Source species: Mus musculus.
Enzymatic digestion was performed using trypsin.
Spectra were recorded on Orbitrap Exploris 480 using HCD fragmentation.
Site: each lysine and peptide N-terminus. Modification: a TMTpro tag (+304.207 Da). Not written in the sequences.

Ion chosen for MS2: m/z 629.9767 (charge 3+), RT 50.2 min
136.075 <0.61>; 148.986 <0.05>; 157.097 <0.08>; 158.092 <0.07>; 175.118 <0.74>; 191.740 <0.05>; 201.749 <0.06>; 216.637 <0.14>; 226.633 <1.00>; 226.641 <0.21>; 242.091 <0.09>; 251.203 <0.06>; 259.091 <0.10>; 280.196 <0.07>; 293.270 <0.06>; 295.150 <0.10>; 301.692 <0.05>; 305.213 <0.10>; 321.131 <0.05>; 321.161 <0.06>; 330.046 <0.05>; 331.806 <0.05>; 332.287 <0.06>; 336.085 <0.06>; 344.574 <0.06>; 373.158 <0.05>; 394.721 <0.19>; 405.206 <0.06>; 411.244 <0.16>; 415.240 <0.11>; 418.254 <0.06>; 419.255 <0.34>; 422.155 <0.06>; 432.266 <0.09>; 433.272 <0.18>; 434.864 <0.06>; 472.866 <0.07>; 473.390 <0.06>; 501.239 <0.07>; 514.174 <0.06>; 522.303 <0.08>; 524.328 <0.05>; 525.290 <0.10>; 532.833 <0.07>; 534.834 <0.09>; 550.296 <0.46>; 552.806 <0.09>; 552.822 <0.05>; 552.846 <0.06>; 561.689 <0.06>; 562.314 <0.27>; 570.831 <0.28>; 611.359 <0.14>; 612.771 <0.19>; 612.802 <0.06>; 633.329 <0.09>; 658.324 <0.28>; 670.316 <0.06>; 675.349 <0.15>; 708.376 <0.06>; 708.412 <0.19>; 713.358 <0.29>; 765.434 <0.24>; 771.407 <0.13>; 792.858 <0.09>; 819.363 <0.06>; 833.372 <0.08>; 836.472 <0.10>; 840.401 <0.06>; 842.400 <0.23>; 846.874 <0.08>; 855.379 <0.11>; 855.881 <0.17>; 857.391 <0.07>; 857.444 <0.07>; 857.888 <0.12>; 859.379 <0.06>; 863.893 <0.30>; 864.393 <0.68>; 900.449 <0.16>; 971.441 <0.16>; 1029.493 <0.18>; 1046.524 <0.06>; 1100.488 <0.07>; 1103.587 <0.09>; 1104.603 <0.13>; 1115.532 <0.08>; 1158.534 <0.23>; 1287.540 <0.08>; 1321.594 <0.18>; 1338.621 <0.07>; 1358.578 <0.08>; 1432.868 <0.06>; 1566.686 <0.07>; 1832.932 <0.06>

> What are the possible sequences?
NMYEEEINETRR [0.99]

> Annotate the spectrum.
* 175.118 = y1
* 136.075 = imm(Y)
* 550.296 = b2
* 419.255 = b1
* 713.358 = b3
* 658.324 = y5-NH3
* 842.400 = b4
* 1158.534 = y9-NH3
* 394.721 = y6++
* 1029.493 = y8-NH3
* 1321.594 = y10-NH3
* 971.441 = b5
* 900.449 = y7-NH3
* 675.349 = y5
* 216.637 = y3++
* 771.407 = y6-NH3
* 415.240 = y3-NH3
* 305.213 = cleaved tag
* 432.266 = y3
* 522.303 = a2
* 501.239 = internal NETR
* 1100.488 = b6
* 158.092 = y1-NH3
* 1338.621 = y10
* 422.155 = internal YEE
* 1046.524 = y8

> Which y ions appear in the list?
y1, y3, y5, y6, y8 and y10.

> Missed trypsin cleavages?
After R11; 1 in total.

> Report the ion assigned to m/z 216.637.
The peak at m/z 216.637 belongs to y3++, i.e. the last 3 residues (TRR), charge 2+.